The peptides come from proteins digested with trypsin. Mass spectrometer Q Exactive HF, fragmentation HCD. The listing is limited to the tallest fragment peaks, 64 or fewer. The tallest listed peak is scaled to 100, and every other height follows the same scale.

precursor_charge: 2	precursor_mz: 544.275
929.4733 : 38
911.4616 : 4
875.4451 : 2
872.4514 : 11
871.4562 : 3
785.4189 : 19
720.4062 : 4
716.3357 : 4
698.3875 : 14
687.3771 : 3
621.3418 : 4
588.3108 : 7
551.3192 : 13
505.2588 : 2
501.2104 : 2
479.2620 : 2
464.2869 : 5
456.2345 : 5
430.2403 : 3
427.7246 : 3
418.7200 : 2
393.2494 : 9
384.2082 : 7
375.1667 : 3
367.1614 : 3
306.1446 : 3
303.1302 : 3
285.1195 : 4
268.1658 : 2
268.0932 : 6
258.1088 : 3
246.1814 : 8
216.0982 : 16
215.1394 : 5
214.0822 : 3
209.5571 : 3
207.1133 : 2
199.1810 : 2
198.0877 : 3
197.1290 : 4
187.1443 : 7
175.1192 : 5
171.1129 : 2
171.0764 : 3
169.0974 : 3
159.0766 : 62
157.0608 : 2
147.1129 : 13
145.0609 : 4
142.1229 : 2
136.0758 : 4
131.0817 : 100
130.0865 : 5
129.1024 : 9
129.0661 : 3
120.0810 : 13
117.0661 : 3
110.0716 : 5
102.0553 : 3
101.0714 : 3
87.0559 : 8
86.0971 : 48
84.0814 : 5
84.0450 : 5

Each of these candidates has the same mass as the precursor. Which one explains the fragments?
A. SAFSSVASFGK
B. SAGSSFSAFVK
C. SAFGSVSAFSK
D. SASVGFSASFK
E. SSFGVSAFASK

Answer B: SAGSSFSAFVK. b and y ions that find a matching peak: 4 for A, 12 for B, 4 for C, 3 for D and 1 for E.

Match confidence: very high
Fragment matches:
m/z 84.0814: immonium K-NH3
m/z 101.0714: int(AG-CO)
m/z 117.0661: int(GS-CO)
m/z 120.0810: immonium F
m/z 129.0661: int(AG)
m/z 129.1024: y1-H2O+
m/z 130.0865: y1-NH3+
m/z 131.0817: a2+
m/z 145.0609: int(GS)
m/z 147.1129: y1+
m/z 159.0766: b2+
m/z 198.0877: b3-H2O+
m/z 216.0982: b3+
m/z 246.1814: y2+
m/z 285.1195: b4-H2O+
m/z 303.1302: b4+
m/z 306.1446: int(FSA)
m/z 384.2082: y7-H2O++
m/z 393.2494: y3+
m/z 427.7246: y8-H2O++
m/z 456.2345: y9-H2O++
m/z 464.2869: y4+
m/z 551.3192: y5+
m/z 698.3875: y6+
m/z 785.4189: y7+
m/z 872.4514: y8+
m/z 911.4616: y9-H2O+
m/z 929.4733: y9+